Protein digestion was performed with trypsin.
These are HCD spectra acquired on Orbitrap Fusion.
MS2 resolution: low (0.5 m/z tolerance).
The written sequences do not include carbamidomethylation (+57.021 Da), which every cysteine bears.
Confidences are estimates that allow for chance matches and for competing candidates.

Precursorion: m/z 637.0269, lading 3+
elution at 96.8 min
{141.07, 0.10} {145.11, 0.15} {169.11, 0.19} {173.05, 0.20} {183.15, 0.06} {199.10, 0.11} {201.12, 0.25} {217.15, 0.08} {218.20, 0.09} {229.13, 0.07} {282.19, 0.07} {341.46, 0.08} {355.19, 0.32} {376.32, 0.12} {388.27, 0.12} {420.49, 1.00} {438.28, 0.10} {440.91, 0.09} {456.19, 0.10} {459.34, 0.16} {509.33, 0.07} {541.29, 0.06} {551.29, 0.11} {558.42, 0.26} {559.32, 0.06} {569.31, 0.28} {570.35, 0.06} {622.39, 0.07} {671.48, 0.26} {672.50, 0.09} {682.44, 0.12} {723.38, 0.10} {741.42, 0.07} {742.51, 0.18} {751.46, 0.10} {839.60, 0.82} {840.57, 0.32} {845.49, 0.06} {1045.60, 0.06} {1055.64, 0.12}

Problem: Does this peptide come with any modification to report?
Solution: No, nothing to report.

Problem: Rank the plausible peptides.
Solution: ATPAADTLLSEPAIVAGIAK [high]

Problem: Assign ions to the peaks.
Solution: 218.20 is y2 | 388.27 is y4 | 459.34 is y5 | 558.42 is y6 | 671.48 is y7 | 742.51 is y8 | 839.60 is y9 | 420.49 is y9++ | 1055.64 is y11 | 173.05 is b2 | 741.42 is b8 | 201.12 is y2-NH3 | 541.29 is y6-NH3 | 509.33 is b6-H2O | 723.38 is b8-H2O | 145.11 is a2 | 559.32 is y6 M+1 | 672.50 is y7 M+1 | 840.57 is y9 M+1

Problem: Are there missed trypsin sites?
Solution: It has none.

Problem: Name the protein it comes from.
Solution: FdhF/YdeP family oxidoreductase (HKX05_07775, A0A7Y7QSN9, Sphingomonas sanguinis), residues 544 to 563; the same sequence is also encoded elsewhere (other genes: 4).

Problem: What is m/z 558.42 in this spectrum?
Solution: That peak, m/z 558.42, is y6: the last 6 residues (VAGIAK), charge 1+.

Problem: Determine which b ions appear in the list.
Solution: b2 and b8.